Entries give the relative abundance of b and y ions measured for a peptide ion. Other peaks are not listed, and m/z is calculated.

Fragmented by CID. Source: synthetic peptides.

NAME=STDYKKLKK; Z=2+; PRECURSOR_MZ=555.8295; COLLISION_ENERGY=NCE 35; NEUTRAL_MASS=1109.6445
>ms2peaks
    482.777 100.0 "b8²⁺"
    964.546 42.0 "b8"
    836.451 36.0 "b7"
    404.276 21.0 "y6²⁺"
    461.790 21.0 "y7²⁺"
    516.387 21.0 "y4"
    807.545 20.0 "y6"
    512.313 18.0 "y8²⁺"
    644.482 17.0 "y5"
    723.367 15.0 "b6"
    304.114 13.0 "b3"
    922.572 11.0 "y7"
    275.208 9.0 "y2"
    388.292 8.0 "y3"
    418.729 7.0 "b7²⁺"
    467.177 6.0 "b4"
    595.272 6.0 "b5"
    189.087 4.0 "b2"
    362.187 3.0 "b6²⁺"
    298.140 2.0 "b5²⁺"
    322.745 2.0 "y5²⁺"

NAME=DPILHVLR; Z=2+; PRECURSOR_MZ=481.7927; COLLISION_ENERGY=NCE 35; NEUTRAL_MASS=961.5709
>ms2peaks
    424.279 100.0 "y7²⁺"
    524.330 28.0 "y4"
    637.414 27.0 "y5"
    326.171 12.0 "b3"
    375.753 11.0 "y6²⁺"
    439.255 9.0 "b4"
    387.271 7.0 "y3"
    750.498 6.0 "y6"
    288.203 5.0 "y2"
    175.119 4.0 "y1"
    675.382 4.0 "b6"
    213.087 3.0 "b2"
    319.211 3.0 "y5²⁺"
    576.314 3.0 "b5"
    262.669 2.0 "y4²⁺"
    788.466 2.0 "b7"

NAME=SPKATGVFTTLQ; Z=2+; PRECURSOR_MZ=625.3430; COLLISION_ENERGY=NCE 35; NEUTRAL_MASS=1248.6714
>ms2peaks
    641.362 100.0 "b7"
    609.324 97.5 "y5"
    1103.609 91.2 "b11"
    788.430 57.0 "b8"
    990.525 48.1 "b10"
    552.308 38.0 "b11²⁺"
    889.478 32.9 "b9"
    462.256 26.6 "y4"
    581.827 22.8 "y11²⁺"
    260.160 17.7 "y2"
    765.414 17.7 "y7"
    445.243 16.5 "b9²⁺"
    485.272 16.5 "b5"
    495.766 13.9 "b10²⁺"
    542.293 12.7 "b6"
    533.301 11.4 "y10²⁺"
    866.462 7.6 "y8"
    937.499 7.6 "y9"
    361.208 6.3 "y3"
    313.187 5.1 "b3"
    384.224 5.1 "b4"
    708.393 5.1 "y6"
    394.719 1.3 "b8²⁺"

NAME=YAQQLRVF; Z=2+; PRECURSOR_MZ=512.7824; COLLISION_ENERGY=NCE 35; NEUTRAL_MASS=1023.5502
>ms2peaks
    421.256 100.0 "y3"
    430.243 96.5 "b7²⁺"
    395.732 64.0 "y6²⁺"
    662.398 62.8 "y5"
    859.478 58.2 "b7"
    760.410 53.5 "b6"
    534.340 50.0 "y4"
    790.457 43.0 "y6"
    491.225 38.4 "b4"
    166.086 36.0 "y1"
    380.709 36.0 "b6²⁺"
    265.155 31.4 "y2"
    431.251 26.7 "y7²⁺"
    604.309 26.7 "b5"
    235.108 24.4 "b2"
    363.166 20.9 "b3"
    861.494 18.6 "y7"
    331.703 2.3 "y5²⁺"
    267.674 1.2 "y4²⁺"

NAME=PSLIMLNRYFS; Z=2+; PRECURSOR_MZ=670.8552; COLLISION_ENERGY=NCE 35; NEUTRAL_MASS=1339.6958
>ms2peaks
    930.450 100.0 "y7"
    618.334 86.7 "b10²⁺"
    544.800 63.3 "b9²⁺"
    686.326 63.3 "y5"
    799.410 63.3 "y6"
    655.385 50.0 "b6"
    1088.592 43.3 "b9"
    463.268 36.7 "b8²⁺"
    411.260 33.3 "b4"
    542.301 33.3 "b5"
    1043.534 33.3 "y8"
    622.329 30.0 "y10²⁺"
    925.529 30.0 "b8"
    578.813 26.7 "y9²⁺"
    572.283 23.3 "y4"
    465.729 20.0 "y7²⁺"
    522.271 20.0 "y8²⁺"
    253.118 16.7 "y2"
    298.176 16.7 "b3"
    400.208 13.3 "y6²⁺"
    1156.618 13.3 "y9"
    343.666 6.7 "y5²⁺"
    416.182 6.7 "y3"
    769.428 6.7 "b7"
    1243.650 3.3 "y10"

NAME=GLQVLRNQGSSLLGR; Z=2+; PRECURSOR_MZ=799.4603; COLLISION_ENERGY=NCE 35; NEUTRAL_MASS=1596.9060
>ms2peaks
    781.468 100.0 "b7"
    931.496 35.6 "y9"
    770.950 24.7 "y14²⁺"
    689.394 20.5 "y7"
    667.425 19.2 "b6"
    1053.580 15.1 "b10"
    1423.802 15.1 "b14"
    650.378 13.7 "y12²⁺"
    817.453 13.7 "y8"
    1253.696 13.7 "b12"
    545.341 11.0 "y5"
    1140.612 11.0 "b11"
    909.526 9.6 "b8"
    627.352 8.2 "b12²⁺"
    714.408 8.2 "y13²⁺"
    299.171 6.8 "b3"
    398.240 6.8 "b4"
    544.302 6.8 "y10²⁺"
    570.810 6.8 "b11²⁺"
    600.844 6.8 "y11²⁺"
    632.373 6.8 "y6"
    712.404 6.8 "b14²⁺"
    966.548 6.8 "b9"
    1366.780 6.8 "b13"
    511.324 5.5 "b5"
    683.894 5.5 "b13²⁺"
    1200.681 5.5 "y11"
    458.309 4.1 "y4"
    527.294 4.1 "b10²⁺"
    1087.597 4.1 "y10"
    232.140 2.7 "y2"
    345.224 2.7 "y3"
    455.267 2.7 "b8²⁺"
    466.251 2.7 "y9²⁺"
    483.778 2.7 "b9²⁺"

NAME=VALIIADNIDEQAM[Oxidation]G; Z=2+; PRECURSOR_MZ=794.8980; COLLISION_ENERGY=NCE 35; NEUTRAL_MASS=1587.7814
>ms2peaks
    1079.431 100.0 "y10"
    923.556 87.3 "b9"
    1366.721 79.4 "b13"
    666.240 63.5 "y6"
    1192.515 60.3 "y11"
    1295.684 60.3 "b12"
    510.365 55.6 "b5"
    1167.626 54.0 "b11"
    1008.394 49.2 "y9"
    696.429 44.5 "b7"
    397.281 42.9 "b4"
    581.402 38.1 "b6"
    893.367 36.5 "y8"
    1038.583 33.3 "b10"
    779.324 28.6 "y7"
    294.112 22.2 "y3"
    284.197 20.6 "b3"
    422.170 19.1 "y4"
    1305.599 17.5 "y12"
    810.472 14.3 "b8"
    551.213 11.1 "y5"
    223.075 3.2 "y2"